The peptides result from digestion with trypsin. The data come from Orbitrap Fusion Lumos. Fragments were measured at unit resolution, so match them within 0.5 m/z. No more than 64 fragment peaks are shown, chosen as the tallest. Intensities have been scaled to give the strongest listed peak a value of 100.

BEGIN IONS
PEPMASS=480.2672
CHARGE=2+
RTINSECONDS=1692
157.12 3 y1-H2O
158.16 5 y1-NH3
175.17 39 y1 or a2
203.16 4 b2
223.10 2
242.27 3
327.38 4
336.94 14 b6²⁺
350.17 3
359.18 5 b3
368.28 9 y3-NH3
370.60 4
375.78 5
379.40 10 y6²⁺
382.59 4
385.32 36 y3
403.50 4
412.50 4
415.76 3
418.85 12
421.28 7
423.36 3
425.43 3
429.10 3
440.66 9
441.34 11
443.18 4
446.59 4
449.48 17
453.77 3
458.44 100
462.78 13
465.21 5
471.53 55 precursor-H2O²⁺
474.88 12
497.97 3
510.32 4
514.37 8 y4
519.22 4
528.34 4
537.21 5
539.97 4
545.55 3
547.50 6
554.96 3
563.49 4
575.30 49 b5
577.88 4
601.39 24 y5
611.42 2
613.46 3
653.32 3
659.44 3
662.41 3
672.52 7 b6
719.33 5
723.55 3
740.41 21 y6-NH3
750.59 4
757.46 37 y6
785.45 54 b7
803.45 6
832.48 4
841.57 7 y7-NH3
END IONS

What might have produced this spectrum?
1. TTRSEPIR (99%)

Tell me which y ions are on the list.
y3, y4, y5 and y6.